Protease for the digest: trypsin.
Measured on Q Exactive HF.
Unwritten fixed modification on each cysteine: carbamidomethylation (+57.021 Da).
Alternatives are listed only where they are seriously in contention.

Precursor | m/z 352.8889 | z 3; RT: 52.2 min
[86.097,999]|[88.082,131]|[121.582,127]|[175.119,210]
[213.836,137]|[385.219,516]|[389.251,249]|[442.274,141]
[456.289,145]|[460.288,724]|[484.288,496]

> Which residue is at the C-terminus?
Arginine (R).

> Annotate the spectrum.
| m/z | ion |
|---|---|
| 175.119 | y1 +R |
| 389.251 | y3 +TL |
| 460.288 | y4 +A |
| 385.219 | b3 +LRD |
| 484.288 | b4 +V |
| 442.274 | y4-H2O |
| 86.097 | Imm-L/I |

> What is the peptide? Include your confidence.
LRDVIATLR 99%

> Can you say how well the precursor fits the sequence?
A theoretical m/z of 352.8890 puts the error at -0.2 ppm.

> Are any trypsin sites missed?
Yes: after R2 (1 in all).

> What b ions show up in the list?
b3 and b4.

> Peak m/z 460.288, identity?
Peak at m/z 460.288, assigned y4: the last 4 residues (ATLR), charge 1+.